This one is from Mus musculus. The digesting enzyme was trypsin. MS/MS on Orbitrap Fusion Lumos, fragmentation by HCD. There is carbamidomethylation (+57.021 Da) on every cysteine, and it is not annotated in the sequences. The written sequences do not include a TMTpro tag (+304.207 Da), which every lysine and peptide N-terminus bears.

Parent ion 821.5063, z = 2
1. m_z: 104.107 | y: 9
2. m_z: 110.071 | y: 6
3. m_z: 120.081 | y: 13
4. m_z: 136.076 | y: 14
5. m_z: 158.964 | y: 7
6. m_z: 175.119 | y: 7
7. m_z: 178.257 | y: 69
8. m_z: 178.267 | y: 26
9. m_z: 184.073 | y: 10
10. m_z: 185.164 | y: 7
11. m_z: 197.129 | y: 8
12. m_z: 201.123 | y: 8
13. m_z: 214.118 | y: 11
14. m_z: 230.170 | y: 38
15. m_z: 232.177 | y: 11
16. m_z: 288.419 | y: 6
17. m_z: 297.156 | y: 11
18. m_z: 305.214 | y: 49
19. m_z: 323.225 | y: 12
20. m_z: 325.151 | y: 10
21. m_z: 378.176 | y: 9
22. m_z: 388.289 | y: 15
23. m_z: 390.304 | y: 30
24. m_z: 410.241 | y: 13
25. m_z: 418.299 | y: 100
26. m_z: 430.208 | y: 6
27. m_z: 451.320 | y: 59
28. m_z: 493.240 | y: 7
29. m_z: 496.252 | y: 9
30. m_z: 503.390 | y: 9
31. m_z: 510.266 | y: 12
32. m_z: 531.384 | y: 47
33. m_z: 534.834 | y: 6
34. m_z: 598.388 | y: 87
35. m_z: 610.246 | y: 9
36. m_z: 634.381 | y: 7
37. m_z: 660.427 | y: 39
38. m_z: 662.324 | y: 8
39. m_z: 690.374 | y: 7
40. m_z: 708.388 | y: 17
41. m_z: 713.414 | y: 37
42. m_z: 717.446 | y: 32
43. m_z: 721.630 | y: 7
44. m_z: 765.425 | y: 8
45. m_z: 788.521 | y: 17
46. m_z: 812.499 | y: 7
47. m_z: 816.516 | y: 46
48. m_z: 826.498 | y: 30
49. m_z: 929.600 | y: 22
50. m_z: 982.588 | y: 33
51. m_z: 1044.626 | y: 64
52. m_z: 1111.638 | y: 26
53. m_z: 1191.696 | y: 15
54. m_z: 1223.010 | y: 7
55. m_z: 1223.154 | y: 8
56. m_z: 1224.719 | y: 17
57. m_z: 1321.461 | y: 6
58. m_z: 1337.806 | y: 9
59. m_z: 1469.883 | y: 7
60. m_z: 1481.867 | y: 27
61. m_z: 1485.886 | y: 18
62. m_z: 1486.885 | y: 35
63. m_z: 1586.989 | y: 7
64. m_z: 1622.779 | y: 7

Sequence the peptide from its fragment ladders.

The neutral mass of the precursor (m/z 821.5063, 2+) is 1640.998 Da.

Beginning at water plus a proton (19.018), read the y ions from the C-terminus:
y1 451.320: +432.302 = K(+304.21)
y2 598.388: +147.068 = F
y3 713.414: +115.026 = D
y4 826.498: +113.084 = L/I
y? 982.588: +156.090 = a gap, perhaps R, or G + V
y? 1111.638: +129.050 = E
y? 1224.719: +113.081 = L/I
Last y -> MH+ (whole peptide): 417.29 = L/I with the terminal +304.21

b series read N-terminus first; origin at a proton (1.007):
b1 418.299: +417.292 = L/I with the terminal +304.21
b2 531.384: +113.085 = L/I
b3 660.427: +129.043 = E
b4 717.446: +57.019 = G
b5 816.516: +99.070 = V
b6 929.600: +113.084 = L/I
b7 1044.626: +115.026 = D
b8 1191.696: +147.070 = F
The last b ion falls 432.30 short of MH+ minus water, which corresponds to K(+304.21)

The matching sequence is LIEGVLDFK, which has a calculated mass of 1641.000 Da. The masses do not tell L from I, so that choice is not read from the ladders.

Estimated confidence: 99%
Fragment ions: b1 = 418.30, y2 = 598.39, b7 = 1044.63, y1 = 451.32, whole tag = 305.21, b2 = 531.38, b5 = 816.52, b3 = 660.43, y3 = 713.41, y6 = 982.59, b4 = 717.45, y4 = 826.50, a1 = 390.30, y7 = 1111.64, b6 = 929.60, a5 = 788.52, y8 = 1224.72, b8 = 1191.70, immonium F = 120.08, a2 = 503.39, precursor-H2O(2+) = 812.50